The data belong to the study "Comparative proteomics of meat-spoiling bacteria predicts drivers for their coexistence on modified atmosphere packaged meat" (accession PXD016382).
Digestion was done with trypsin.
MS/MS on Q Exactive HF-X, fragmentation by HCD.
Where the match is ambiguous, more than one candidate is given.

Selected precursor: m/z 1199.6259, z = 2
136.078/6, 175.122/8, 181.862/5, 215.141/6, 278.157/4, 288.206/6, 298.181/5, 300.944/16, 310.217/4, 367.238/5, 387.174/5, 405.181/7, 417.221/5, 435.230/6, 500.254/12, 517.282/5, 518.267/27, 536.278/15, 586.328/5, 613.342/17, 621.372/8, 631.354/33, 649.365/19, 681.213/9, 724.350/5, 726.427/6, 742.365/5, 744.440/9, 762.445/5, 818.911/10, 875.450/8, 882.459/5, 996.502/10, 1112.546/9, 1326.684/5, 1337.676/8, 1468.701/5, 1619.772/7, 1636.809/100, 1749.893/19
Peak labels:
175.122  y1+ +R
288.206  y2+ +L
882.459  y7+
996.502  y8+ +N
1337.676  y11+ +NNI
1636.809  y14+ +PAM
818.911  y14++
1749.893  y15+ +L
875.450  y15++
435.230  b4+
536.278  b5+ +T
649.365  b6+ +I
762.445  b7+ +L
1619.772  y14-NH3+
417.221  b4-H2O+
518.267  b5-H2O+
631.354  b6-H2O+
744.440  b7-H2O+
621.372  a6+
215.141  TI internal
136.078  immonium Y
Suggested sequence: IGYTTILPAMNNINGNFFELR, very high, 99%
Molecular formula: C109H168N28O31S
Precursor error: +9.2 ppm
Share of listed intensity explained: 71%
Cleavages seen: 9 of 20
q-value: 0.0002
Protein match: Small ribosomal subunit biogenesis GTPase RsgA (rsgA, A0AB35FYI9)